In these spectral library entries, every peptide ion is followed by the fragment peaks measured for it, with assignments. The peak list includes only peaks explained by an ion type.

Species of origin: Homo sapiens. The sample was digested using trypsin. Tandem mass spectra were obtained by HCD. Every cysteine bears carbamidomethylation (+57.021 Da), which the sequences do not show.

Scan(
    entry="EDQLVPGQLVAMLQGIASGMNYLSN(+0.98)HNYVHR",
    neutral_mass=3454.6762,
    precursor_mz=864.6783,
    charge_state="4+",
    mz_array=[175.12, 227.07, 242.15, 244.09, 283.14, 312.18, 341.22, 355.13, 357.18, 373.14, 396.23, 411.25, 413.21, 456.25, 458.23, 468.21, 486.22, 495.29, 557.29, 566.33, 574.31, 585.29, 688.35, 803.37, 825.41, 837.88, 846.88, 867.42, 873.40, 873.90, 882.40, 938.94, 940.43, 957.81, 967.46, 980.51, 990.84, 1022.97, 1027.47, 1031.49, 1088.03, 1140.56, 1153.55, 1189.07, 1238.60],
    intensity_array=[15, 13, 12, 17, 42, 15, 9, 100, 14, 42, 34, 12, 19, 9, 11, 59, 52, 35, 16, 32, 7, 79, 13, 21, 44, 7, 24, 6, 8, 9, 29, 10, 14, 30, 42, 6, 6, 20, 15, 11, 10, 6, 8, 15, 7],
    ann=["y1", "b2-H2O", "int(QL)", "int(DQ)", "int(PGQ)", "y2", "int(QLV)", "b3-H2O", "int(DQL)", "b3", "int(PGQL)", "y3", "y6++", "int(DQLV)", "a4", "b4-H2O", "b4", "int(PGQLV)", "a5", "int(PGQLVA)", "y4", "b5", "y5", "y13++", "y6", "y14-H2O++", "y14++", "b8", "y15-H2O++", "y15-H2O++ isotope", "y15++", "y16++", "y7", "y26+++", "y17++", "b9", "y27+++", "y18-NH3++", "y8", "y18++", "y19++", "y9", "y20++", "y21++", "y22++"]
)
ID confidence: 0.99

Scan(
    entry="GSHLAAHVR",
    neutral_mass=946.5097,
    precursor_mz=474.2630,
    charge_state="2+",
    mz_array=[110.07, 112.09, 117.07, 145.06, 175.12, 223.16, 225.10, 251.15, 254.13, 264.11, 274.19, 280.14, 282.12, 333.71, 338.18, 367.21, 377.19, 393.23, 394.22, 395.20, 402.24, 411.25, 438.25, 445.75, 448.23, 465.26, 466.24, 482.28, 536.29, 537.28, 553.32, 649.38, 666.41, 674.34, 773.41, 803.46],
    intensity_array=[78, 2, 1, 1, 14, 6, 3, 8, 3, 17, 4, 1, 51, 2, 1, 9, 3, 1, 1, 16, 51, 11, 1, 5, 2, 10, 7, 23, 3, 4, 100, 4, 74, 3, 2, 4],
    ann=["Imm-H", "Imm-R-NH3", "a2", "b2", "y1", "int(HL-CO)", "int(SH)", "int(HL)", "a3", "b3-H2O", "y2", "int(AAH)", "b3", "y6++", "int(SHL)", "a4", "b4-H2O", "int(HLAA)", "y3-NH3", "b4", "y7++", "y3", "a5", "y8++", "b5-H2O", "parent-H2O++", "b5", "y4", "y5-NH3", "b6", "y5", "y6-NH3", "y6", "b7", "b8", "y7"]
)
ID confidence: 0.99

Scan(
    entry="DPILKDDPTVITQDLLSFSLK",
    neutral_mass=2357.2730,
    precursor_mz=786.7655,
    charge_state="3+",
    mz_array=[101.07, 120.08, 129.10, 130.09, 147.11, 173.13, 185.09, 187.14, 201.12, 212.10, 213.09, 215.14, 229.12, 230.11, 260.20, 326.17, 345.14, 347.23, 439.26, 458.23, 489.25, 494.30, 498.26, 538.79, 547.79, 581.33, 682.38, 694.42, 769.41, 797.41, 807.50, 922.53, 977.50, 995.51, 1033.56, 1050.59, 1073.60, 1076.56, 1094.58, 1134.61, 1151.63, 1207.66, 1264.72],
    intensity_array=[14, 36, 21, 15, 31, 11, 13, 14, 100, 12, 18, 21, 24, 19, 13, 38, 30, 27, 21, 18, 30, 31, 15, 28, 17, 70, 15, 43, 19, 25, 32, 68, 48, 42, 21, 52, 13, 12, 68, 10, 84, 17, 30],
    ann=["Imm-Q", "Imm-F", "y1-H2O", "y1-NH3", "y1", "int(TV-CO)", "a2", "int(IT-CO)", "int(TV)", "int(TQ-H2O)", "b2", "int(IT)", "int(DL)", "int(TQ)", "y2", "b3", "int(TQD)", "y3", "b4", "int(ITQD)", "b9-H2O++", "y4", "b9++", "b10-H2O++", "b10++", "y5", "b6", "y6", "a7", "b7", "y7", "y8", "b9-H2O", "b9", "y9-NH3", "y9", "y19++", "b10-H2O", "b10", "y10-NH3", "y10", "b11", "y11"]
)
ID confidence: 0.99